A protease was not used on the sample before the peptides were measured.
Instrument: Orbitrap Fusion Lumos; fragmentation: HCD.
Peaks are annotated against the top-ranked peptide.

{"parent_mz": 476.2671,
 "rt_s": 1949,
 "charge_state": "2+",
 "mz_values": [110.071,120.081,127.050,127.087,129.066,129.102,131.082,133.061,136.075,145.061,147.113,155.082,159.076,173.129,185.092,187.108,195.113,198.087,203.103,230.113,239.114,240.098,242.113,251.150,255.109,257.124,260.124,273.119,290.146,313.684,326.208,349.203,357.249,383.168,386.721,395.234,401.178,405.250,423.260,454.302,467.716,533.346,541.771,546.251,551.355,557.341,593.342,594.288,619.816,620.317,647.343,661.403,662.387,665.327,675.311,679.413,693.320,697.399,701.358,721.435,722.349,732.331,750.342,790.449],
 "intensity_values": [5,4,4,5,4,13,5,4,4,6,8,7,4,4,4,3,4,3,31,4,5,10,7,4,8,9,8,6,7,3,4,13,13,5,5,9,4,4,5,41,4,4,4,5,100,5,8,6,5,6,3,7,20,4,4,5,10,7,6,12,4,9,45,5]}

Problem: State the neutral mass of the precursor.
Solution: Mass (neutral) 950.520 Da, computed as (m/z − 1.00728) × 2.

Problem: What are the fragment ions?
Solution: y3 +LKP (357.249), y4 +P (454.302), y5 +P (551.355), y6 +Q (679.413), b3 +QSG (273.119), b4 +Q (401.178), y6-NH3 (662.387), b2-H2O (198.087), b3-H2O (255.109), b4-H2O (383.168)

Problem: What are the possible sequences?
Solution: QSGQPPLKP
P(correct): 99%
Alternative assignments: nothing close

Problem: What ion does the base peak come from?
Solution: The signal at m/z 551.355 corresponds to y5, namely the last 5 residues (PPLKP), charge 1+.

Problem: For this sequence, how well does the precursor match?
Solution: The calculated m/z is 476.2665, so the error is +1.2 ppm.

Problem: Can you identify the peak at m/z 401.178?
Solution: m/z: 401.178 | Ion: b4 | Description: the first 4 residues (QSGQ), charge 1+